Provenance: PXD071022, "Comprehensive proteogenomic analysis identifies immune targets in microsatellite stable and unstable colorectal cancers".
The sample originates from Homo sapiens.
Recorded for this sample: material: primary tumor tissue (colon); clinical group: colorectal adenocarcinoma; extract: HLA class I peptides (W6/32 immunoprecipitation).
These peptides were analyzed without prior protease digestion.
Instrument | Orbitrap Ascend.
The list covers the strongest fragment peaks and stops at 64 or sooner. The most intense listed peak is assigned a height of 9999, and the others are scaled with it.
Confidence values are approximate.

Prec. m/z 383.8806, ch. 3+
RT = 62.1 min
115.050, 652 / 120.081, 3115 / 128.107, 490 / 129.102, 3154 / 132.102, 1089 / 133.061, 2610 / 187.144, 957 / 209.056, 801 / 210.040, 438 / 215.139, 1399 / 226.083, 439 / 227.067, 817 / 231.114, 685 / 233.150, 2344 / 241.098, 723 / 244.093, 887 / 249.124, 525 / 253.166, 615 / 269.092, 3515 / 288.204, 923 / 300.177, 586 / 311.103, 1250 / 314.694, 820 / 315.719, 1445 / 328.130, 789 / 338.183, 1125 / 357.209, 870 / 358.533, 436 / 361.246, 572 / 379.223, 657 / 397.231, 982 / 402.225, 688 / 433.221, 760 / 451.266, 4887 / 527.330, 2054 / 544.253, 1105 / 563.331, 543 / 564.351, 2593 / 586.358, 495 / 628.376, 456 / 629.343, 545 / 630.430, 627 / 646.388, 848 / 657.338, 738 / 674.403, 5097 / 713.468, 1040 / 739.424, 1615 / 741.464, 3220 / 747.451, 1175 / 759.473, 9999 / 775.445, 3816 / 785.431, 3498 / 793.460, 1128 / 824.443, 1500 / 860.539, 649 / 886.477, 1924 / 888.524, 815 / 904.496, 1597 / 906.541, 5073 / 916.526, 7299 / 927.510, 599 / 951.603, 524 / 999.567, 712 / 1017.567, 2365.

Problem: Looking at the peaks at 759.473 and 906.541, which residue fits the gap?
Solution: Observed 147.068, residue mass 147.068, matched to phenylalanine (F).

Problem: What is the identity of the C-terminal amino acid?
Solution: That is leucine or isoleucine (L/I).

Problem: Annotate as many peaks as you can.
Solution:
- y1+ +L, 132.102
- y2+ +T, 233.150
- y3+ +K, 361.246
- y5+ +RI, 630.430
- y5++, 315.719
- y6+ +E, 759.473
- y7+ +F, 906.541
- b2+ +DQ, 244.093
- y2-H2O+, 215.139
- y6-H2O+, 741.464
- y7-H2O+, 888.524
- y8-NH3+, 1017.567
- b2-H2O+, 226.083
- b2-NH3+, 227.067
- internal-FER, 433.221
- internal-ERIK, 527.330
- F immonium, 120.081

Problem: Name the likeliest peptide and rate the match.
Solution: DQFERIKTL (0.99)

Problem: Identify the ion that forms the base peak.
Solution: The peak at m/z 759.473 is y6+: the last 6 residues (ERIKTL), charge 1+.

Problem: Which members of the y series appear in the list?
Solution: y1, y2, y3, y5, y6 and y7.

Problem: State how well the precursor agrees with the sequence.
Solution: The calculated m/z is 383.8803, so the error is +0.9 ppm.